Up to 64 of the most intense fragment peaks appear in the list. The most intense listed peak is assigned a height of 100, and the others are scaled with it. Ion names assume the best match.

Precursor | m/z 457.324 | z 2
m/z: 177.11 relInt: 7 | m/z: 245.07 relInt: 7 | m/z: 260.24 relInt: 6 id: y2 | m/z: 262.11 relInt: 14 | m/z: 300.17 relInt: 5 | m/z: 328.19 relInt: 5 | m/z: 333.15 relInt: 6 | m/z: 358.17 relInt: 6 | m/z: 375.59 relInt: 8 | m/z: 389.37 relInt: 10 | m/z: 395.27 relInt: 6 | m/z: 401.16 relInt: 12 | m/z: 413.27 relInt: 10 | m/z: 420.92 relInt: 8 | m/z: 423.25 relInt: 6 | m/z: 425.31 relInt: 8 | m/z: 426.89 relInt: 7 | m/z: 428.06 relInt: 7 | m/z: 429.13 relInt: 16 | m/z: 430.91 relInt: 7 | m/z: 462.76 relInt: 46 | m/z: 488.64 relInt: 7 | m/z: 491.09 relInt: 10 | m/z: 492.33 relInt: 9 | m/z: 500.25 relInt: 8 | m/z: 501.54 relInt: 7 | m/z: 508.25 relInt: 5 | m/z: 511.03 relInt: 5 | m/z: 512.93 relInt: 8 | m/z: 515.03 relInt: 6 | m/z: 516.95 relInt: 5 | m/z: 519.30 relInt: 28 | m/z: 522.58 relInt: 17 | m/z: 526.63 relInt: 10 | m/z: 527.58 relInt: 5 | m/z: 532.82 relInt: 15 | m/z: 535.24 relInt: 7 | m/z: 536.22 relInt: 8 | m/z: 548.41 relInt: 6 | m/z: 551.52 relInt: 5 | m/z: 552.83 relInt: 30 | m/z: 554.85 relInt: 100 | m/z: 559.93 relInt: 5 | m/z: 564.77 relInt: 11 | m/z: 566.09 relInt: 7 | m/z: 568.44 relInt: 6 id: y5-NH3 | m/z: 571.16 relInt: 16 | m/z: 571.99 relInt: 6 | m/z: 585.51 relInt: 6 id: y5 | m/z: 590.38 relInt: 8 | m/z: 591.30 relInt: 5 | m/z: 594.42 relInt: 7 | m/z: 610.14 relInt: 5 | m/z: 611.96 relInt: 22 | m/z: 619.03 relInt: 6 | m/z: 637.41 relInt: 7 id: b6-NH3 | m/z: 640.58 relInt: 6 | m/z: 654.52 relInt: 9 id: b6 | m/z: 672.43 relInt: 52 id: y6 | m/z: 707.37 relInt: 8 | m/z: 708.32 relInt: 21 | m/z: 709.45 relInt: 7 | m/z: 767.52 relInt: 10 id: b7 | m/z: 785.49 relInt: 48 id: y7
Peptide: KLSVLILK (confidence 98%)
Mods: none | Chemical formula: C44H84N10O10 | Backbone bonds with an ion: 5 of 7 | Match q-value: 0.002

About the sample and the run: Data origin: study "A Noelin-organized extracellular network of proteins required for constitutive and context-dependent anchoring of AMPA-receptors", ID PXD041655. The study covers Mus musculus and Rattus norvegicus. Experimental condition: method: Orbitrap Elite, nanoLC-MS/MS, CID top-10, positive; genotype: wild type; treatment: affinity purification with anti-GluA1-4 antibody mix. Enzyme used for proteolysis: trypsin. Frag. method: CID. Fragment m/z values are accurate only to about 0.5.